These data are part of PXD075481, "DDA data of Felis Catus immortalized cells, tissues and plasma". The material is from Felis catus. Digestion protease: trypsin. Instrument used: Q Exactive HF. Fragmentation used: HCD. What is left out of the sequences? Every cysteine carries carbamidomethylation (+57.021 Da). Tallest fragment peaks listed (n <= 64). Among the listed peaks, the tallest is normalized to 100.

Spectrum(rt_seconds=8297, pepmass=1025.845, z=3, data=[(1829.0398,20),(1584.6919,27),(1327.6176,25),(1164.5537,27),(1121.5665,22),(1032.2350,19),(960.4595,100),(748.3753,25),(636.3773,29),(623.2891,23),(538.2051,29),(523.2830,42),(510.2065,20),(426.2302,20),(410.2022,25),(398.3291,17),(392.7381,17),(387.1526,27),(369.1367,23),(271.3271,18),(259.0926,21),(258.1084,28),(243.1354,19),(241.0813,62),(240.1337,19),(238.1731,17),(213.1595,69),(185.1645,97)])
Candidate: VLEEQPPNTLIGSLAADYGFPDMGHLYK (probable)
Modified residues: none
Calculated monoisotopic mass: 3074.5059 Da
Intensity explained: 73%
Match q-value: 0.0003
Source protein: Cadherin domain-containing protein (PCDH1, A0ABI8AH08)
Measured neutral mass: 3074.513 Da
Marked peaks: {"960.4595": "y8", "185.1645": "a2", "213.1595": "b2", "241.0813": "EE-H2O internal", "523.2830": "PPNTL internal", "538.2051": "PDMGH internal", "258.1084": "EQ internal", "1164.5537": "y10", "387.1526": "EEQ internal", "1584.6919": "y14", "1327.6176": "y11", "410.2022": "PPNT internal", "748.3753": "y6", "1121.5665": "b10", "259.0926": "EE internal", "243.1354": "LE internal"}